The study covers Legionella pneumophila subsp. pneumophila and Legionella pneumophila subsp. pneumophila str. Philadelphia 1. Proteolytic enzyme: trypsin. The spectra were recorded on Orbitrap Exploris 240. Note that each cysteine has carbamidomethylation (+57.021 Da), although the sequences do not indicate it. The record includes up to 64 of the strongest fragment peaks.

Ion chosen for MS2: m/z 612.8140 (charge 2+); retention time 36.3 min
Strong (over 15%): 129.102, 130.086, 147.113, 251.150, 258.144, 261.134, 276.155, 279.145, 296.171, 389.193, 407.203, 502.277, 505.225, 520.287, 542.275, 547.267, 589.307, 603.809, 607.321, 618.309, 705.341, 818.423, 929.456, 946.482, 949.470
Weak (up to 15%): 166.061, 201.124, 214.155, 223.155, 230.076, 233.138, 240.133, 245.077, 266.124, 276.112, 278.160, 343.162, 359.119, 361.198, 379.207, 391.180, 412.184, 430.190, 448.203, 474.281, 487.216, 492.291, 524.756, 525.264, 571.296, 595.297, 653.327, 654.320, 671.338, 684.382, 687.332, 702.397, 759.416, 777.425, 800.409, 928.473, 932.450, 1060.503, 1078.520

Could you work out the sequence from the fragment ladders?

Precursor at m/z 612.8140 and 2+, hence neutral mass 1223.613 Da.

y ladder from the C-terminus, baseline water + proton = 19.018:
y1 147.113: +128.095 = K
y2 276.155: +129.042 = E
y3 391.180: +115.025 = D
y4 448.203: +57.023 = G
y5 505.225: +57.022 = G
y6 618.309: +113.084 = L/I
y7 705.341: +87.032 = S
y8 818.423: +113.082 = L/I
y9 946.482: +128.059 = Q
The whole peptide (MH+) lies 278.14 above the last y ion, matching a gap (residues unknown)

b ladder as read from the N-terminus, with a proton (1.007) as the base:
b? 279.145: +278.138 = a gap (residues unknown)
b? 407.203: +128.058 = Q
b? 520.287: +113.084 = L/I
b? 607.321: +87.034 = S
b? 777.425: +170.104 = a gap consistent with A + V, or G + L/I
b? 949.470: +172.045 = a gap consistent with D + G
b? 1078.520: +129.050 = E
Whole peptide (MH+, less water) minus the last b ion: 128.09 = K

Combined: {278.138}QLSLGGDEK. These steps give only the mass of each gap. I and L are not distinguished.

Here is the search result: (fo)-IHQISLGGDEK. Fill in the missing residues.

278.138: (fo)-IH, 278.138 by calculation
The whole peptide comes to 1223.615 Da, against 1223.613 measured.

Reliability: fairly confident
Peak identities:
279.145	b2
407.203	b3
705.341	y7
603.809	parent-H2O++
818.423	y8
258.144	y2-H2O
276.155	y2
261.134	b2-H2O
946.482	y9
505.225	y5
129.102	y1-H2O
147.113	y1
929.456	y9-NH3
251.150	a2
389.193	b3-H2O
130.086	y1-NH3
520.287	b4
618.309	y6
589.307	b5-H2O
502.277	b4-H2O
949.470	b9
542.275	y10++
607.321	b5
448.203	y4
379.207	a3
932.450	b9-NH3
702.397	b6-H2O
928.473	y9-H2O
266.124	int HQ
391.180	y3
430.190	y4-H2O
230.076	int GGD
800.409	y8-H2O
1078.520	b10
687.332	y7-H2O
343.162	int LGGD
492.291	a4
245.077	int DE
359.119	int GGDE
759.416	b7-H2O
487.216	y5-H2O
1060.503	b10-H2O
777.425	b7
201.124	int IS